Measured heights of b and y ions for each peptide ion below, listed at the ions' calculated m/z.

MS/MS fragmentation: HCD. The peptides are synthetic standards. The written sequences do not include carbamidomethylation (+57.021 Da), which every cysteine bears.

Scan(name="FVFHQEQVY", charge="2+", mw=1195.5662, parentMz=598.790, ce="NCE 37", peaks=[(182.081, 100, "y1"), (247.144, 29, "b2"), (281.150, 17, "y2"), (330.169, 3, "b5(2+)"), (394.690, 5, "b6(2+)"), (531.271, 25, "b4"), (659.330, 26, "b5"), (788.373, 31, "b6"), (916.431, 16, "b7")])

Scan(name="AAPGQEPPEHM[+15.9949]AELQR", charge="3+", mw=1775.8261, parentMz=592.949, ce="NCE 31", peaks=[(143.081, 7, "b2"), (175.119, 3, "y1"), (416.262, 3, "y3"), (450.721, 10, "y7(2+)"), (515.243, 3, "y8(2+)"), (545.304, 3, "y4"), (563.769, 7, "y9(2+)"), (612.296, 100, "y10(2+)"), (616.341, 12, "y5"), (676.817, 6, "y11(2+)"), (740.846, 3, "y12(2+)"), (763.377, 7, "y6"), (769.357, 42, "y13(2+)"), (817.883, 21, "y14(2+)"), (900.436, 3, "y7"), (1126.531, 3, "y9"), (1223.584, 6, "y10")])

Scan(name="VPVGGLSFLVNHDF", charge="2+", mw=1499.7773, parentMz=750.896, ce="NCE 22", peaks=[(166.086, 1, "y1"), (197.128, 25, "b2"), (281.113, 2, "y2"), (296.197, 18, "b3"), (353.218, 7, "b4"), (410.240, 4, "b5"), (418.172, 11, "y3"), (523.324, 13, "b6"), (532.215, 18, "y4"), (610.356, 5, "b7"), (610.843, 24, "b12(2+)"), (631.283, 10, "y5"), (652.835, 7, "y12(2+)"), (668.356, 63, "b13(2+)"), (701.362, 100, "y13(2+)"), (744.367, 8, "y6"), (757.424, 5, "b8"), (870.508, 7, "b9"), (891.436, 6, "y7"), (969.577, 7, "b10"), (978.468, 14, "y8"), (1083.620, 5, "b11"), (1091.552, 2, "y9"), (1148.573, 5, "y10"), (1205.595, 19, "y11"), (1304.663, 11, "y12"), (1401.716, 1, "y13")])

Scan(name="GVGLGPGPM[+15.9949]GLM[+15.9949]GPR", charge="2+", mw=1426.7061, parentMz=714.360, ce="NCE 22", peaks=[(214.119, 7, "b3"), (272.172, 1, "y2"), (327.203, 12, "b4"), (329.193, 6, "y3"), (384.224, 14, "b5"), (445.715, 2, "y8(2+)"), (474.225, 1, "y9(2+)"), (476.229, 5, "y4"), (481.277, 2, "b6"), (522.752, 100, "y10(2+)"), (538.298, 4, "b7"), (551.263, 100, "y11(2+)"), (607.805, 21, "y12(2+)"), (636.315, 58, "y13(2+)"), (646.334, 6, "y6"), (685.850, 2, "y14(2+)"), (782.387, 3, "b9"), (890.422, 11, "y8"), (947.444, 4, "y9"), (952.492, 3, "b11"), (1044.496, 34, "y10"), (1099.527, 3, "b12"), (1101.518, 33, "y11")])

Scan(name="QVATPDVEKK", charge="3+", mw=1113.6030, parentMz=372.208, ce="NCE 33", peaks=[(147.113, 31, "y1"), (228.134, 7, "b2"), (252.163, 11, "y4(2+)"), (275.208, 48, "y2"), (299.171, 3, "b3"), (309.676, 1, "y5(2+)"), (358.203, 100, "y6(2+)"), (400.219, 9, "b4"), (404.250, 24, "y3"), (408.727, 9, "y7(2+)"), (484.756, 3, "b9(2+)"), (503.319, 39, "y4"), (618.346, 55, "y5"), (715.398, 61, "y6"), (816.446, 3, "y7")])

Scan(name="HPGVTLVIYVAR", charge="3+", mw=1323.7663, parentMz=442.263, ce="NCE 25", peaks=[(175.119, 6, "y1"), (235.119, 9, "b2"), (246.156, 10, "y2"), (254.648, 8, "y4(2+)"), (311.190, 12, "y5(2+)"), (345.224, 37, "y3"), (352.708, 8, "b7(2+)"), (391.209, 1, "b4"), (409.250, 1, "b8(2+)"), (492.257, 13, "b5"), (508.288, 100, "y4"), (540.316, 2, "b10(2+)"), (605.341, 65, "b6"), (621.372, 74, "y5"), (704.409, 61, "b7"), (720.440, 10, "y6"), (817.493, 14, "b8")])

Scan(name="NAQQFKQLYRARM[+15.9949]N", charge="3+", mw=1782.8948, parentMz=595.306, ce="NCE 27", peaks=[(186.087, 33, "b2"), (314.146, 33, "b3"), (534.274, 33, "y8(2+)"), (561.291, 33, "b9(2+)"), (598.322, 33, "y9(2+)"), (671.856, 50, "y10(2+)"), (735.885, 100, "y11(2+)"), (799.915, 83, "y12(2+)")])

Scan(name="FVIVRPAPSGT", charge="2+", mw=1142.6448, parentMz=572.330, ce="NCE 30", peaks=[(120.066, 9, "y1"), (177.087, 5, "y2"), (247.144, 49, "b2"), (360.228, 9, "b3"), (361.172, 20, "y4"), (392.247, 1, "b7(2+)"), (512.801, 1, "b10(2+)"), (529.262, 9, "y6"), (615.398, 13, "b5"), (685.363, 18, "y7"), (783.488, 19, "b7"), (784.431, 36, "y8"), (897.515, 100, "y9"), (967.572, 7, "b9"), (996.584, 6, "y10"), (1024.594, 5, "b10")])

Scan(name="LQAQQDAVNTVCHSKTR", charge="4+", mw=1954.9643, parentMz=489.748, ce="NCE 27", peaks=[(175.119, 2, "y1"), (242.150, 11, "b2"), (313.187, 6, "b3"), (314.680, 1, "y5(2+)"), (368.186, 2, "y9(3+)"), (394.695, 6, "y6(2+)"), (401.208, 3, "y10(3+)"), (441.246, 9, "b4"), (444.229, 11, "y7(2+)"), (491.294, 4, "y4"), (494.753, 23, "y8(2+)"), (551.775, 100, "y9(2+)"), (569.304, 3, "b5"), (572.281, 2, "y15(3+)"), (601.309, 42, "y10(2+)"), (628.353, 4, "y5"), (636.828, 15, "y11(2+)"), (684.331, 18, "b6"), (694.341, 10, "y12(2+)"), (755.368, 17, "b7"), (758.370, 6, "y13(2+)"), (788.383, 9, "y6"), (854.437, 1, "b8"), (887.452, 3, "y7")])

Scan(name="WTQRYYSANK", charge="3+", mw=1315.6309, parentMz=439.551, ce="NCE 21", peaks=[(147.113, 5, "y1"), (288.134, 5, "b2"), (332.193, 2, "y3"), (368.182, 2, "b5(2+)"), (419.225, 16, "y4"), (451.230, 5, "y7(2+)"), (515.259, 47, "y8(2+)"), (565.783, 100, "y9(2+)"), (582.288, 5, "y5"), (585.770, 16, "b9(2+)")])

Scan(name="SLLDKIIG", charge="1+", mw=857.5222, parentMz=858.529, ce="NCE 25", peaks=[(201.123, 7, "b2"), (314.207, 3, "b3"), (429.234, 12, "b4"), (430.302, 7, "y4"), (545.329, 4, "y5"), (557.329, 25, "b5"), (658.413, 2, "y6"), (670.413, 100, "b6"), (783.497, 62, "b7")])